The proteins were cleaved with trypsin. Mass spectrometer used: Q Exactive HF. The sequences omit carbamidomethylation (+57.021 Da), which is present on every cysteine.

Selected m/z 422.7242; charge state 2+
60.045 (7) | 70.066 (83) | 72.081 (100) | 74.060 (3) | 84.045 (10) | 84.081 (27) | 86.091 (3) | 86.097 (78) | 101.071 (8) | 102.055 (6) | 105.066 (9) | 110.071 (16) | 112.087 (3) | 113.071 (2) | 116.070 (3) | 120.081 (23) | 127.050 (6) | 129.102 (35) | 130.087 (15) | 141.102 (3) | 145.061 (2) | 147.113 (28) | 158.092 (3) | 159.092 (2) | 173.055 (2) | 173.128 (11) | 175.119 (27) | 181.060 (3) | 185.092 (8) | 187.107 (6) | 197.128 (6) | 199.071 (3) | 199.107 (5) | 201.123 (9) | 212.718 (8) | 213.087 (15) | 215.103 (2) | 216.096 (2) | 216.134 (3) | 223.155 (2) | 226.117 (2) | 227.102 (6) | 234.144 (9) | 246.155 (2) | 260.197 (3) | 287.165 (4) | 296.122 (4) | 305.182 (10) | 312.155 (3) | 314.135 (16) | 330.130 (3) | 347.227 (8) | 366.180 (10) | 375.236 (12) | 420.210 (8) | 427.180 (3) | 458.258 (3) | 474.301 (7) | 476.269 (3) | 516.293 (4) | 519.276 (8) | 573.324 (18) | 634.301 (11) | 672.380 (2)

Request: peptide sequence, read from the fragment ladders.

Given a precursor m/z of 422.7242 and a charge of 2+, the neutral mass equals 843.434 Da.

y series, C-terminal end first, starting from the mass of water plus a proton (19.018):
y1 147.113: +128.095 = K
y2 260.197: +113.084 = L/I
y3 347.227: +87.030 = S
y4 476.269: +129.042 = E
y5 573.324: +97.055 = P
Gap between the last y ion and the whole peptide (MH+): 271.12 = a gap (could be D + R, in either order)

These singly charged ions give only part of the sequence: {271.12}PESLK. Leu and Ile weigh the same, so both are written L.

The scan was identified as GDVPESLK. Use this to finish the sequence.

Gap 271.12 -> GDV (271.117)
Calculated mass 843.434 Da; observed 843.434 Da.

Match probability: 99%
Peak annotations: 72.081 [immonium V]; 70.066 [immonium P]; 86.097 [immonium L/I]; 129.102 [y1-18]; 147.113 [y1]; 84.081 [immonium K-17]; 573.324 [y5]; 314.135 [internal PES]; 130.087 [y1-17]; 173.128 [internal SL-28]; 84.045 [immonium E-18]; 201.123 [internal SL]; 347.227 [y3]; 60.045 [immonium S]; 227.102 [internal PE]; 187.107 [internal DV-28]; 102.055 [immonium E]; 197.128 [internal VP]; 199.107 [internal PE-28]; 287.165 [y5(2+)]; 296.122 [internal PES-18]; 476.269 [y4]; 260.197 [y2]; 312.155 [internal DVP]; 458.258 [y4-18]; 173.055 [b2]; 215.103 [internal DV]; 145.061 [a2]